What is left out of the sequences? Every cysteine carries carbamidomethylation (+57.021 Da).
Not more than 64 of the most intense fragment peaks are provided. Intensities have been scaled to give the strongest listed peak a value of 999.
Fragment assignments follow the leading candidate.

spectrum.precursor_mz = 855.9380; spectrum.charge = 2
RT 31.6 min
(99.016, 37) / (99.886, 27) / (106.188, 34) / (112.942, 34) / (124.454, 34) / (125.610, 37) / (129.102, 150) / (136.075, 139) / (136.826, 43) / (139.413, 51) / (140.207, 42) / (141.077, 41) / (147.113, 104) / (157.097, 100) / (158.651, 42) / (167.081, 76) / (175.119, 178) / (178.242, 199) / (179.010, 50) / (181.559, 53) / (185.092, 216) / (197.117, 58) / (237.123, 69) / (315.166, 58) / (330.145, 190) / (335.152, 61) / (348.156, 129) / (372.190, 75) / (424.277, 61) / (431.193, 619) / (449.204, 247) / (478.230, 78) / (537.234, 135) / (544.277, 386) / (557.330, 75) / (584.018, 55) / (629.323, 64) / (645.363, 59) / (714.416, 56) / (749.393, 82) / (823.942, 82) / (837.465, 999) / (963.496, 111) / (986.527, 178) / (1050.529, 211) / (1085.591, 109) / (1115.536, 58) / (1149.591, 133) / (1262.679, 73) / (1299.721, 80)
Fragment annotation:
ion	m/z
y(1)-H2O	129.102
imm(Y)	136.075
y(1)	147.113
a(2)	157.097
b(2)-H2O	167.081
b(2)	185.092
b(3)-H2O	330.145
b(3)	348.156
VSGQ internal	372.190
b(4)-H2O	431.193
b(4)	449.204
y(4)	537.234
b(5)-H2O	544.277
y(6)-CH4SO	714.416
precursor-CH4SO++	823.942
y(8)	963.496
y(9)-CH4SO	986.527
y(9)	1050.529
y(10)-CH4SO	1085.591
y(10)	1149.591
y(11)	1262.679
y(12)-CH4SO	1299.721
Peptide call: (+26)-ASYTLVSGQLKDM(ox)QK
Probability: 90%
Precursor mass error: -2.6 ppm
Explained intensity: 57%
Cleavages seen: 8 of 14
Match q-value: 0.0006
Measured neutral mass: 1709.861 Da

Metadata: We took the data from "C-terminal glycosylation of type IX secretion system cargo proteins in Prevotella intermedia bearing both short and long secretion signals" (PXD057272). The sample derives from Prevotella intermedia ATCC 25611 = DSM 20706. Conditions of this sample: strain: ATCC 25611; medium: brain-heart infusion and tryptic soy broth with hemin, vitamin K and cysteine; time: 24 h growth. The digest was prepared with trypsin. The spectra were recorded on Orbitrap Fusion Lumos.